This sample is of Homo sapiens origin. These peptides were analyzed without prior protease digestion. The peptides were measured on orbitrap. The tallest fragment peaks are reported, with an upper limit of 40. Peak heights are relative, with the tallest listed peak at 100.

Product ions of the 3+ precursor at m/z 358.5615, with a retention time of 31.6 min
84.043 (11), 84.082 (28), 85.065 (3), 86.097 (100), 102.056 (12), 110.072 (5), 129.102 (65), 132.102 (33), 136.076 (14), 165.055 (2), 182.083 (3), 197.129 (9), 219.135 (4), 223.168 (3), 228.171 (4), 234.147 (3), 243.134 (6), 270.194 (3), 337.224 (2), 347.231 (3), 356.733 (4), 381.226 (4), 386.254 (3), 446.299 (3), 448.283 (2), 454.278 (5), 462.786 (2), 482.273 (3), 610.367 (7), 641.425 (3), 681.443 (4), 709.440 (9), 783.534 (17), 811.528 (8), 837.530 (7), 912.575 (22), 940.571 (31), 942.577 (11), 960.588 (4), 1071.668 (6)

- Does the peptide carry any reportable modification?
  No reportable modification.

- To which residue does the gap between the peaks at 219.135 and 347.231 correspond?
  The gap equals 128.096 and corresponds to lysine (K), which has a residue mass of 128.095.

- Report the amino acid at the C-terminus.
  L/I, that is, leucine or isoleucine.

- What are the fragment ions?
  132.102: y1 +L, 219.135: y2 +S, 347.231: y3 +K, 446.299: y4 +V, 243.134: b2 +EL, 942.577: b8, 381.226: b3-H2O, 482.273: b4-H2O, 610.367: b5-H2O, 709.440: b6-H2O, 837.530: b7-H2O, 462.786: b8-H2O++, 102.056: a1, 228.171: internal KV, 270.194: internal LR, 386.254: internal RTK, 84.082: immonium K-NH3, 86.097: immonium L/I

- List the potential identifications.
  ELRTKVKSL
Est. probability: 99%
Not ruled out: none